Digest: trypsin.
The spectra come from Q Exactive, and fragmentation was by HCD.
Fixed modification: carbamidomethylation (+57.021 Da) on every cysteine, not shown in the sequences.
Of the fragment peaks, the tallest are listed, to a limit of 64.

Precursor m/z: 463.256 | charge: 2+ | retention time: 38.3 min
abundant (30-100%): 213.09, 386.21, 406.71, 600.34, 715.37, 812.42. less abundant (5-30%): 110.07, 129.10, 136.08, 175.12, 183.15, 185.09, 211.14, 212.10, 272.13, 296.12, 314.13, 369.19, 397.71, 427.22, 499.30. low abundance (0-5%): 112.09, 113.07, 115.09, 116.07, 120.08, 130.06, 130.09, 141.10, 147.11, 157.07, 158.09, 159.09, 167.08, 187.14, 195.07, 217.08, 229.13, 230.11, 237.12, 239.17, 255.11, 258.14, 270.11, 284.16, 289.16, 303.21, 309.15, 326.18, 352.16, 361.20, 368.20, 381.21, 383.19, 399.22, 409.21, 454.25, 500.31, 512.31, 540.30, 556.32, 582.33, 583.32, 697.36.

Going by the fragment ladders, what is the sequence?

The neutral mass calculated from the precursor m/z 463.256 and charge 2+ is 924.497 Da.

y series from the C-terminal end, starting value H2O + H+ (19.018):
y1 175.12: +156.10 = R
y2 289.16: +114.04 = N
y3 386.21: +97.05 = P
y4 499.30: +113.09 = L/I
y5 600.34: +101.04 = T
y6 715.37: +115.03 = D
y7 812.42: +97.05 = P
Delta (MH+ - last y): 113.08 = L/I

Beginning at a proton (1.007), read the b ions from the N-terminus:
b2 211.14: +210.13 = a gap (could be L/I + P, in either order)
b4 427.22: +216.08 = a gap (could be D + T, or E + S, in either order)
b5 540.30: +113.08 = L/I
Gap from the last b ion to MH+ - H2O: 367.19 = unidentified residues

Match = IPDTIPNR, mass (calc.) = 924.503 Da. Note that the steps do not separate L from I.

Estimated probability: 0.99
Annotation: 175.12 y1+, 289.16 y2+, 386.21 y3+, 499.30 y4+, 600.34 y5+, 715.37 y6+, 812.42 y7+, 406.71 y7++, 211.14 b2+, 427.22 b4+, 540.30 b5+, 158.09 y1-NH3+, 272.13 y2-NH3+, 368.20 y3-H2O+, 369.19 y3-NH3+, 582.33 y5-H2O+, 583.32 y5-NH3+, 697.36 y6-H2O+, 397.71 y7-H2O++, 409.21 b4-H2O+, 183.15 a2+, 399.22 a4+, 512.31 a5+, 454.25 parent-H2O++, 185.09 int PD-CO, 212.10 int PN, 213.09 int PD, 217.08 int DT, 296.12 int PDT-H2O, 314.13 int PDT, 112.09 imm(R-NH3)